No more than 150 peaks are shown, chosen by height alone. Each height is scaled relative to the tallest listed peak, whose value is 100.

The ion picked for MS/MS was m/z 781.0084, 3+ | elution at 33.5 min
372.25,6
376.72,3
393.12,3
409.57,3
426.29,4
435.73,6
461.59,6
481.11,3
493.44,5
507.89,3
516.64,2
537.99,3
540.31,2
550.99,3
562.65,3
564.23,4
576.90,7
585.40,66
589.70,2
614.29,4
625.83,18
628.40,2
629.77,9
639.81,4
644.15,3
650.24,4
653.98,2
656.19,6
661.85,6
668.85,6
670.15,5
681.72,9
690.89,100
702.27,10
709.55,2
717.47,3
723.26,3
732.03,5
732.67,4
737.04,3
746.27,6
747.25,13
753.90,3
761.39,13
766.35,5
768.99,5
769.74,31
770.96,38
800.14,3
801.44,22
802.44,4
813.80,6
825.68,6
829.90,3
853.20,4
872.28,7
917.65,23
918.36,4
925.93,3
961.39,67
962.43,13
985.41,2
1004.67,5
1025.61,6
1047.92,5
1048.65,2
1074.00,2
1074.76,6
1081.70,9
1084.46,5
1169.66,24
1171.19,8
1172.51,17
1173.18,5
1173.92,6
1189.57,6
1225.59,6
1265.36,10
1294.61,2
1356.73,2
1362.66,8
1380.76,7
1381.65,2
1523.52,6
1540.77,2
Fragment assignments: 393.12 [y3] | 985.41 [y8] | 1169.66 [y10] | 585.40 [y10++] | 690.89 [y12++] | 770.96 [y13++] | 702.27 [b4] | 801.44 [b5] | 961.39 [b6] | 1172.51 [b8] | 1356.73 [b10] | 917.65 [b14++] | 1362.66 [y12-H2O] | 681.72 [y12-H2O++] | 802.44 [b5 13C] | 962.43 [b6 13C]
Matches:
* [+229.1629]-NGDWVC[+57.0215]PNPSC[+57.0215]GNM[+15.9949]NFAR (0.99)
Modified residues: a TMT 6/10/11-plex tag on the N-terminus, carbamidomethylation on C6, carbamidomethylation on C11 and oxidation on M14
Precursor mass error: -0.1 ppm
Explained intensity: 53%
Bonds covered: 7 of 17
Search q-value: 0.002
Protein match: TAF15 RNA polymerase II, TATA box binding protein (TBP)-associated factor (Taf15, Q8BQ46)
Precursor neutral mass: 2340.003 Da
Residues whose order the peaks leave open: N1-W4, P7-N8, P9-S10, C11-M14, F16-R18

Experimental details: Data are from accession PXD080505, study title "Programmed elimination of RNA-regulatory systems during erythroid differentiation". Species listed for the study: Homo sapiens and Mus musculus. Experimental condition: material: sorted blood reticulocytes; method: TMT multiplexed, SPS-MS3 with FAIMS; fraction: BPRP fraction 02. Protease used: trypsin. Fragmentation = CID. The fragment scans are low resolution (about ±0.5 m/z).